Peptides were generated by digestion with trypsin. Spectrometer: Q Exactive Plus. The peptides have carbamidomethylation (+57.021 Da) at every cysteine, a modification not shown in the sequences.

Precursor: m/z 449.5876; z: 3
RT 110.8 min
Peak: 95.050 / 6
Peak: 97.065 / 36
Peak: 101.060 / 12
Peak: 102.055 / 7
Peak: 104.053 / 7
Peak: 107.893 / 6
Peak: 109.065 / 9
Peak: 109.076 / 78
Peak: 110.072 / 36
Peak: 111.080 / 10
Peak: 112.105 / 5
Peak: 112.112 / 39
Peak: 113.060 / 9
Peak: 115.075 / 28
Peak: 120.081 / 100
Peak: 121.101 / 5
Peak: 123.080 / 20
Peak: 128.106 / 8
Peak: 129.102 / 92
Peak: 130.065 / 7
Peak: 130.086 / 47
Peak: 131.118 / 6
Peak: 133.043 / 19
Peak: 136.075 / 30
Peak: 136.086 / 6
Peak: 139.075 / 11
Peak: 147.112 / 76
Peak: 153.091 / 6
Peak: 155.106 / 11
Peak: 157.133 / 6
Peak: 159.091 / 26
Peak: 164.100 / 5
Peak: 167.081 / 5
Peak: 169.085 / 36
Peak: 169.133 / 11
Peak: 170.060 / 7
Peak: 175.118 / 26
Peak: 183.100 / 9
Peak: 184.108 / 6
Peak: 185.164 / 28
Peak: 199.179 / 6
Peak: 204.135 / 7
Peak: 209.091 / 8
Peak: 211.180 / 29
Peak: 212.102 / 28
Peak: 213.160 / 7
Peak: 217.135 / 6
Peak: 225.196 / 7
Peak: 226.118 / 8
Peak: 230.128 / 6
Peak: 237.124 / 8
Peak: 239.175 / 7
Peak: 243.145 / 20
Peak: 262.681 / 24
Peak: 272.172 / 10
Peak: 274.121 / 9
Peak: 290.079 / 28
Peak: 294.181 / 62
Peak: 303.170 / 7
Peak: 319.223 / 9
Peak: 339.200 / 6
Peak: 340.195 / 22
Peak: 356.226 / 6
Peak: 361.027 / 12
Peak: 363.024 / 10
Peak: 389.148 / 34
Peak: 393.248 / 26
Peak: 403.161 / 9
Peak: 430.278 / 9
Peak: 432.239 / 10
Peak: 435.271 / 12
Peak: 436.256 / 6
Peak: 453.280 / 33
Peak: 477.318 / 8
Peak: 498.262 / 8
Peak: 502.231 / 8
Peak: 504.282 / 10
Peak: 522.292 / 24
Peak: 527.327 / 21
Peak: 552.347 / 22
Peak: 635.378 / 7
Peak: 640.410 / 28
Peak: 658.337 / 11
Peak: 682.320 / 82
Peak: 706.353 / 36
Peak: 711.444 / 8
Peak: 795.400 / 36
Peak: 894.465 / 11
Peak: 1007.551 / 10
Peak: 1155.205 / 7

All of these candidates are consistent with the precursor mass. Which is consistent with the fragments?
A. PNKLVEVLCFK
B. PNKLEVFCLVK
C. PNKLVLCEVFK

Select C (PNKLVLCEVFK). Match counts for b and y ions: 10 for A, 7 for B and 13 for C.

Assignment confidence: near certain, 99%
Assignments:
m/z 147.112: y1
m/z 294.181: y2
m/z 393.248: y3
m/z 522.292: y4
m/z 682.320: y5
m/z 795.400: y6
m/z 894.465: y7
m/z 1007.551: y8
m/z 504.282: y8²⁺
m/z 212.102: b2
m/z 340.195: b3
m/z 453.280: b4
m/z 552.347: b5
m/z 129.102: y1-H2O
m/z 130.086: y1-NH3
m/z 435.271: b4-H2O
m/z 436.256: b4-NH3
m/z 184.108: a2
m/z 356.226: int. NKL
m/z 389.148: int. CEV
m/z 403.161: int. LCE
m/z 502.231: int. VLCE
m/z 102.055: imm. E
m/z 120.081: imm. F
m/z 133.043: imm. C(cam)